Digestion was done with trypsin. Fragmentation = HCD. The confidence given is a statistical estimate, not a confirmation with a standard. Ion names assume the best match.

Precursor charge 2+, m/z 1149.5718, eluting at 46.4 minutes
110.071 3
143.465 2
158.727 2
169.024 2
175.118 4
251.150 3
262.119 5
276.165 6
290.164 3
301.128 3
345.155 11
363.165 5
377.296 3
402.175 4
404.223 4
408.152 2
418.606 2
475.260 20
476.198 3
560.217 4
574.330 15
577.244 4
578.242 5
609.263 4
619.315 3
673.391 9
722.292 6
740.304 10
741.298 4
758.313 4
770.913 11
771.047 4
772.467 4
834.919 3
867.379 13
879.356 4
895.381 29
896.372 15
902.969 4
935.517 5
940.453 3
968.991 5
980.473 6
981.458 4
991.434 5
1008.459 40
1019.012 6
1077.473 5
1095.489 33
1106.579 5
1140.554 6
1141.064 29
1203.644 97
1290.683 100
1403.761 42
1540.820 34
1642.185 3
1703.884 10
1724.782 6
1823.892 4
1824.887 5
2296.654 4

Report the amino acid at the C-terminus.
R = arginine.

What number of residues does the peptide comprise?
The peptide is 20 residues long.

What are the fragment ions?
175.118 = y1 +R | 276.165 = y2 +T | 404.223 = y3 +Q | 475.260 = y4 +A | 574.330 = y5 +V | 673.391 = y6 +V | 772.467 = y7 +V | 1203.644 = y11 | 1290.683 = y12 +S | 1403.761 = y13 +L | 1540.820 = y14 +H | 770.913 = y14(2+) | 1703.884 = y15 +Y | 902.969 = y16(2+) +T | 1019.012 = y18(2+) +TM | 262.119 = b2 +NF | 363.165 = b3 +T | 758.313 = b6 +MTY | 895.381 = b7 +H | 1008.459 = b8 +L | 1095.489 = b9 +S | 1823.892 = b16 | 345.155 = b3-H2O | 476.198 = b4-H2O | 577.244 = b5-H2O | 740.304 = b6-H2O | 991.434 = b8-NH3 | 1077.473 = b9-H2O | 867.379 = a7 | 1140.554 = parent-H2O(2+) | 1141.064 = parent-NH3(2+) | 251.150 = int(HL) | 301.128 = int(YH) | 402.175 = int(TYH) | 110.071 = Imm-H | 1824.887 = b16 13C

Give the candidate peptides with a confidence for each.
NFTMTYHLSPGNYVVVAQTR (0.99)